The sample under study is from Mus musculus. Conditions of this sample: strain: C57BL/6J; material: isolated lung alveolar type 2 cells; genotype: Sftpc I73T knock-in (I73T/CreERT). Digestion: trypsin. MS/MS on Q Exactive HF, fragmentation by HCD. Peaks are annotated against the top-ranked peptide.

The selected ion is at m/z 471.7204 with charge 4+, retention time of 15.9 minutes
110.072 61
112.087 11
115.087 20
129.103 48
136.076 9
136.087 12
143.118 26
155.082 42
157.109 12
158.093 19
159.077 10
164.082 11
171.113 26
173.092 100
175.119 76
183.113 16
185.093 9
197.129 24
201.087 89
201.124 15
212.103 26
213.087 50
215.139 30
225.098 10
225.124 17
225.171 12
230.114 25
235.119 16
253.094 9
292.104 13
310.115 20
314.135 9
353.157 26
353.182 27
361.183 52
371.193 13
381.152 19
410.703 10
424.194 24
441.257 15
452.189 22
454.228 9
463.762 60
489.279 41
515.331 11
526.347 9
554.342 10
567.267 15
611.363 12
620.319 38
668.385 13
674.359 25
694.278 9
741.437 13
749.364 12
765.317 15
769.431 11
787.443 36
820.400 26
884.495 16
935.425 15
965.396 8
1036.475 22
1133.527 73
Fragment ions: y1 at 175.12, y3 at 361.18, y4 at 489.28, y5 at 620.32, y6 at 749.36, y7 at 820.40, y7^2 at 410.70, y8 at 935.43, y9 at 1036.48, y10 at 1133.53, y10^2 at 567.27, b2 at 201.09, b4 at 371.19, y1-H2O at 157.11, y1-NH3 at 158.09, b4-H2O at 353.18, a2 at 173.09, int(VA-CO) at 143.12, int(VA) at 171.11, int(DH-CO) at 225.10, int(HP) at 235.12, int(DH) at 253.09, int(GDH) at 310.12, int(PTD) at 314.14, int(AGDH) at 381.15, immonium H at 110.07, immonium R-NH3 at 112.09
Peptide matches:
  AEVAAGDHPTDAEMKGER [very strong, 99%]
Monoisotopic mass: 1882.8479 Da | Mass error: +2.4 ppm | Explained intensity: 54% | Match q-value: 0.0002 | From protein: Peptidyl-prolyl cis-trans isomerase FKBP4 (Fkbp4, P30416) | Residues: 427-444 | Order not shown by the fragments: A1-E2, V3-A4, A5-H8, G16-E17